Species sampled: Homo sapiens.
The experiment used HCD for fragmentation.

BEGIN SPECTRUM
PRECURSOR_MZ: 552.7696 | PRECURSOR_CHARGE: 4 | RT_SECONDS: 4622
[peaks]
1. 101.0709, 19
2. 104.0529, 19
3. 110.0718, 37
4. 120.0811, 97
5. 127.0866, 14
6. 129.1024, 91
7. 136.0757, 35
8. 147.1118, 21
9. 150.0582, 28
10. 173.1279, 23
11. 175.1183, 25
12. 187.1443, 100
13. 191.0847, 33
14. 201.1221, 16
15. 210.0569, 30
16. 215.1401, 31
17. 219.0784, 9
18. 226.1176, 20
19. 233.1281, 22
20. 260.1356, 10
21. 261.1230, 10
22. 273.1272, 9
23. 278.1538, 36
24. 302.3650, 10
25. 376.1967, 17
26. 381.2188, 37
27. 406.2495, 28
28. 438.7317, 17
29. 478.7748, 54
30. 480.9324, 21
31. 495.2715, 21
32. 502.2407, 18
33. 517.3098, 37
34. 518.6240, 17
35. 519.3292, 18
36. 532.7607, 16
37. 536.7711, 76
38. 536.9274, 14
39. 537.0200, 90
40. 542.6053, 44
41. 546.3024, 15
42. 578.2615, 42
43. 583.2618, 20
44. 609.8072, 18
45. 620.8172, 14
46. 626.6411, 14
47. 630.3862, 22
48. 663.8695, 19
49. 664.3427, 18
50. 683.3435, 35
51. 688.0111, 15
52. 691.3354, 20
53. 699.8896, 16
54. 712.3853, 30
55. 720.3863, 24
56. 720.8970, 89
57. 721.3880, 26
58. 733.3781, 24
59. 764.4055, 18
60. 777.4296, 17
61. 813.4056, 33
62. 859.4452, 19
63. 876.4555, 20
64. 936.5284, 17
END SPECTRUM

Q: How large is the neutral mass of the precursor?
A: Neutral mass = 4 × (m/z − 1.00728) = 2207.049 Da.

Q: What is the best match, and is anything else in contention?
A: M[Oxidation]ALNHPYFNDLDNQIKKM
Confidence: 99%

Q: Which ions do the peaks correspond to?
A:
m/z 120.0811: F immonium
m/z 537.0200: prec-CH4SO(4+) iso1
m/z 536.7711: prec-CH4SO(4+)
m/z 542.6053: y13(3+)
m/z 381.2188: y6(2+)
m/z 110.0718: H immonium
m/z 278.1538: y2
m/z 136.0757: Y immonium
m/z 683.3435: y11(2+)
m/z 191.0847: a2
m/z 813.4056: y13(2+)
m/z 406.2495: y3
m/z 150.0582: y1
m/z 495.2715: y8(2+)
m/z 876.4555: y7
m/z 583.2618: b5
m/z 101.0709: Q immonium
m/z 104.0529: M immonium
m/z 519.3292: y4
m/z 609.8072: y10(2+)
m/z 438.7317: y7(2+)
m/z 261.1230: y2-NH3
m/z 219.0784: b2